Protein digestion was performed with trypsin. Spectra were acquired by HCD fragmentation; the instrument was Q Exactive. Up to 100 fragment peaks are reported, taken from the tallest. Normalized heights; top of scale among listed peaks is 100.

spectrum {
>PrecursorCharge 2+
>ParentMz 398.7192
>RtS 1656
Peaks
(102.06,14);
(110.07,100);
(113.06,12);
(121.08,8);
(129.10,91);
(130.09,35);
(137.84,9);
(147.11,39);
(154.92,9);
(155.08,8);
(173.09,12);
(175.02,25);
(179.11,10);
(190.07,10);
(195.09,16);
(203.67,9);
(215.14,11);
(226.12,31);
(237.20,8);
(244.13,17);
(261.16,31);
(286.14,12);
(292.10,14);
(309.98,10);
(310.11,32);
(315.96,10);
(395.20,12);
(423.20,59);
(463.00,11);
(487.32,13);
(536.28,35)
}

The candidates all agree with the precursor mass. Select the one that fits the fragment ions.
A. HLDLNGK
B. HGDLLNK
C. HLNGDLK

B, namely HGDLLNK.

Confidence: confident, 98%
Peak identities: 110.07 is immonium H | 129.10 is y1-H2O | 130.09 is y1-NH3 | 147.11 is y1 | 195.09 is b2 | 244.13 is y2-NH3 | 261.16 is y2 | 286.14 is int. GDL | 292.10 is b3-H2O | 310.11 is b3 | 395.20 is a4 | 423.20 is b4 | 487.32 is y4 | 536.28 is b5